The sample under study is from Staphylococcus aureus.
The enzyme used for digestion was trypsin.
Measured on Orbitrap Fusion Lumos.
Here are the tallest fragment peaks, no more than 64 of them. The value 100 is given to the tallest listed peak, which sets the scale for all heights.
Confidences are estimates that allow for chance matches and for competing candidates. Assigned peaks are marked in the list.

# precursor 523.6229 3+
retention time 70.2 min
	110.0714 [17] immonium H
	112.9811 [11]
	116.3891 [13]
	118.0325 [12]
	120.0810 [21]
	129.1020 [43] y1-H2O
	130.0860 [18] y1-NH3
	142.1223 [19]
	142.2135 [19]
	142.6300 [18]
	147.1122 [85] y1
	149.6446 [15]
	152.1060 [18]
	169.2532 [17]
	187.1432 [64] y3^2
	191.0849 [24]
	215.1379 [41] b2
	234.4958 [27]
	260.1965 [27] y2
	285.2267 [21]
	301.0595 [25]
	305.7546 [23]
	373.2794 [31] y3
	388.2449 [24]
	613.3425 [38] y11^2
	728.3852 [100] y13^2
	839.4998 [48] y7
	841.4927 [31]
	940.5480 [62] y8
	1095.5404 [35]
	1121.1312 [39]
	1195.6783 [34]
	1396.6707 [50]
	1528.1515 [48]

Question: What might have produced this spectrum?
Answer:
  LTEDGLTHTLDIIK, probability 99%

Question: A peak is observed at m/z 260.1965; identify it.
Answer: Assignment for m/z 260.1965: y2, i.e. the last 2 residues (IK), charge 1+.

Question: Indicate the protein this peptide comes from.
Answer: Manganese transport regulator (BN1321_150074, A0A0U1MF84), residues 62 to 75; number of other genes with the same peptide: 2.